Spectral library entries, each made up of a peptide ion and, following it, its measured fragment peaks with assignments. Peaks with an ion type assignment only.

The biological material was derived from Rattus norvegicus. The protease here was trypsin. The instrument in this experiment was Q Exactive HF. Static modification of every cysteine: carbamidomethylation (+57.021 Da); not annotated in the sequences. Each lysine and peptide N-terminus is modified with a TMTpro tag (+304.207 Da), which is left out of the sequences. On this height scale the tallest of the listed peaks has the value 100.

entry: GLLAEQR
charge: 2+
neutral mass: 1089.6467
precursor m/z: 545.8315
m/z (Th)	Rel. Int.	assignment
112.087	3	imm(R-17)
157.108	2	y1-18
158.092	6	y1-17
175.119	24	y1
285.167	3	y2-18
286.150	8	y2-17
303.177	43	y2
305.214	4	whole tag
362.235	4	b1
414.208	1	y3-18
432.219	2	y3
447.324	4	a2
475.319	15	b2
486.229	1	y4-17
503.257	3	y4
560.409	3	a3
588.403	22	b3
616.337	3	y5
631.445	2	a4
659.440	21	b4
729.423	3	y6
760.487	3	a5
788.482	20	b5
1090.652	100	precursor
Probability correct: 99%

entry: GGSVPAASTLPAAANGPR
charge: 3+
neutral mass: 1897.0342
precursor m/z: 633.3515
m/z (Th)	Rel. Int.	assignment
141.102	7	int. PA-28
145.061	1	int. GS
158.092	1	y1-17
169.097	12	int. PA
172.072	2	int. NG
175.119	5	y1
240.134	12	int. PAA
255.145	1	y2-17
272.172	1	y2
305.215	3	whole tag
312.167	1	y3-17
329.193	1	y3
426.210	2	y4-17
443.237	1	y4
488.281	5	b3-18
506.289	11	b3
514.273	2	y5
577.363	9	a4
585.310	7	y6
587.347	4	b4-18
605.358	63	b4
656.347	7	y7
702.411	14	b5
736.374	5	y8-17
745.453	1	a6
753.400	100	y8
773.448	20	b6
844.485	10	b7
866.484	8	y9
913.507	5	b8-18
931.520	1	b8
967.533	5	y10
1014.555	6	b9-18
1032.565	2	b9
1054.564	6	y11
1125.604	2	y12
1196.639	2	y13
Probability correct: 99%

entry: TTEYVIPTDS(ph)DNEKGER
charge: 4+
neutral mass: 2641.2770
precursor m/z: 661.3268
m/z (Th)	Rel. Int.	assignment
112.087	1	imm(R-17)
136.076	41	imm(Y)
171.113	2	int. PT-28
175.119	7	y1
181.097	1	y3(2+)
199.108	2	int. PT
305.214	4	whole tag
361.182	1	y3
397.245	1	y4(2+)
406.262	3	b1
489.299	2	b2-18
507.310	3	b2
608.358	3	a3
618.341	1	b3-18
636.352	52	b3
771.420	10	a4
799.414	73	b4
870.487	5	a5
898.482	46	b5
1011.565	5	b6
1036.569	10	y6
1151.596	4	y7
1220.617	9	y8-98
1318.603	4	y8
1335.645	10	y9-98
1436.691	23	y10-98
1533.745	100	y11-98
1613.703	3	y11-18
1631.720	30	y11
1646.826	8	y12-98
Probability correct: 98%

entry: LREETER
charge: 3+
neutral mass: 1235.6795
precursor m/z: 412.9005
m/z (Th)	Rel. Int.	assignment
112.087	20	imm(R-17)
158.092	12	y1-17
175.119	79	y1
287.703	7	b2(2+)
304.162	5	y2
305.214	34	whole tag
390.304	6	a1
405.210	24	y3
416.745	8	b4(2+)
418.297	14	b1
467.269	6	b5(2+)
516.241	6	y4-18
531.790	7	b6(2+)
534.253	15	y4
557.372	7	b2-17
645.281	11	y5-18
663.294	26	y5
686.414	3	b3-17
802.367	23	y6-17
1236.685	100	precursor
Probability correct: 99%